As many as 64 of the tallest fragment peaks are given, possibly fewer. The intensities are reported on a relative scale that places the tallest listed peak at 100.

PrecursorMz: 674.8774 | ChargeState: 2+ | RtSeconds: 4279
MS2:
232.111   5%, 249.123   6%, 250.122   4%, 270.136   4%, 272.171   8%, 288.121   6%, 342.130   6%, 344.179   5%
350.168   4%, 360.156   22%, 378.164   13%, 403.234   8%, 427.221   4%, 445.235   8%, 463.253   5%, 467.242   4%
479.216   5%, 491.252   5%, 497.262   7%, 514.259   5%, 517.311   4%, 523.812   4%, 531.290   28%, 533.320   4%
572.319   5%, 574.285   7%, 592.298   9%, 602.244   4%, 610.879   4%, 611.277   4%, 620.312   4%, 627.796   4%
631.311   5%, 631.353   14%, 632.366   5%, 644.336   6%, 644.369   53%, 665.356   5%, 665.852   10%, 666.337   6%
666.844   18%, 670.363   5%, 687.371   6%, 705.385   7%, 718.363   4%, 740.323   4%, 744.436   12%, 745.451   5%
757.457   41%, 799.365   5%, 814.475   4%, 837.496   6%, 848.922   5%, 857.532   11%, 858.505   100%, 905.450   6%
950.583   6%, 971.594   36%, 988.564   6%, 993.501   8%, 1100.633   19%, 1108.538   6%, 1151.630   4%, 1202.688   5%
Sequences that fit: {"FTEITLIQLDR": "99%"}
PTMs: none | Error: +0.3 ppm | Share of listed intensity explained: 58%
Ion assignments: 249.123 b2 | 344.179 internal TEI | 350.168 a3 | 360.156 b3-H2O | 378.164 b3 | 403.234 y3 | 463.253 a4 | 491.252 b4 | 514.259 y4-NH3 | 531.290 y4 | 574.285 b5-H2O | 592.298 b5 | 644.369 y5 | 687.371 b6-H2O | 705.385 b6 | 757.457 y6 | 858.505 y7 | 971.594 y8 | 1100.633 y9

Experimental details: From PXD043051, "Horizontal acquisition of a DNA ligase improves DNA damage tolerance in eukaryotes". The origin of the sample is Adineta vaga. Conditions of this sample: material: whole animal soluble protein extract. Peptides were generated by digestion with trypsin. Run on timsTOF Pro.